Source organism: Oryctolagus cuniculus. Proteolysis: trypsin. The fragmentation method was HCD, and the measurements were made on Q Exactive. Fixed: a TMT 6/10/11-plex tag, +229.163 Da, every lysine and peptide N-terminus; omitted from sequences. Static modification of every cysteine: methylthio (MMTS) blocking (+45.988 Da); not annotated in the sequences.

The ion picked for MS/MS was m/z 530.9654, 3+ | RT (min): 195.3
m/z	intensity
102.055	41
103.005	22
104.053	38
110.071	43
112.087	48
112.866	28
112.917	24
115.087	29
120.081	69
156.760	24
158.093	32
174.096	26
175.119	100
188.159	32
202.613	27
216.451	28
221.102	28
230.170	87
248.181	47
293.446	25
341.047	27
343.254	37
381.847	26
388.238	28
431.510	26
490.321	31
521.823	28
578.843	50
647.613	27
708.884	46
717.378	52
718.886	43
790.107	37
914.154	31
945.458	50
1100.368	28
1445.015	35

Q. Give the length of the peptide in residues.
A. Residue count: 10.

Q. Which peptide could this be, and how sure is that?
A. LFRPWLNMER (99%)

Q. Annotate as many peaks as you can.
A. imm(E) (102.055), imm(M) (104.053), imm(R-NH3) (112.087), imm(F) (120.081), y1-NH3 (158.093), y1 (175.119), intact tag (230.170), b1 (343.254), b2 (490.321), b6++ (521.823), b7++ (578.843), b9++ (708.884), y7 (945.458)

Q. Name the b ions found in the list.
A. b1, b2, b6, b7 and b9.